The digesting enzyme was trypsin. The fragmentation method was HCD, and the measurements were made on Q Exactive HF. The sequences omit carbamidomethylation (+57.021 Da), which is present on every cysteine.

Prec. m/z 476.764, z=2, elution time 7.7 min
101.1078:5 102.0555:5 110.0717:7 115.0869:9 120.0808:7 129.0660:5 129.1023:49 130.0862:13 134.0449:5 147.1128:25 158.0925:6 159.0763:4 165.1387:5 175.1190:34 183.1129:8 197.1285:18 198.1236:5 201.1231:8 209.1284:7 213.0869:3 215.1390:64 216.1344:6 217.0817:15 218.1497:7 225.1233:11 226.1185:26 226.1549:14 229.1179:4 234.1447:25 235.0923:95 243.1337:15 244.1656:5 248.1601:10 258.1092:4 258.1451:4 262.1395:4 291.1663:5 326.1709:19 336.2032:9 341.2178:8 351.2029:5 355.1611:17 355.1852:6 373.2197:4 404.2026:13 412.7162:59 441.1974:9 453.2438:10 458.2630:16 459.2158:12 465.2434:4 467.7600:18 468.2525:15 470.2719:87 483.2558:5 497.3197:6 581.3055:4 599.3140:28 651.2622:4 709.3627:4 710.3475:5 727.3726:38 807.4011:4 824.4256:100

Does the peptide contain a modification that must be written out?
No modification to report.

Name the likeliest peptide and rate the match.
{"KPQEPPTR": 0.99}

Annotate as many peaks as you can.
- 101.1078: a1
- 102.0555: imm(E)
- 158.0925: y1-NH3
- 175.1190: y1
- 198.1236: int PQ-CO
- 209.1284: b2-NH3
- 226.1185: int PQ
- 226.1549: b2
- 258.1092: int QE
- 336.2032: b3-H2O
- 355.1611: int PQE
- 355.1852: y6-H2O²⁺
- 373.2197: y3
- 404.2026: y7-NH3²⁺
- 412.7162: y7²⁺
- 453.2438: y4-NH3
- 465.2434: b4-H2O
- 467.7600: parent-H2O²⁺
- 468.2525: parent-NH3²⁺
- 470.2719: y4
- 483.2558: b4
- 581.3055: y5-H2O
- 599.3140: y5
- 709.3627: y6-H2O
- 710.3475: y6-NH3
- 727.3726: y6
- 807.4011: y7-NH3
- 824.4256: y7

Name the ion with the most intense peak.
The signal at m/z 824.4256 is annotated y7: the last 7 residues (PQEPPTR), charge 1+.

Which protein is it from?
Translation initiation factor IF3-2, chloroplastic (IF3-2, O82234, Arabidopsis thaliana), residues 257 to 264 (other genes whose proteins hold it: 3).

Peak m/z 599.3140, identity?
It is y5 at m/z 599.3140: the last 5 residues (EPPTR), charge 1+.

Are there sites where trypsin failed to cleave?
None present.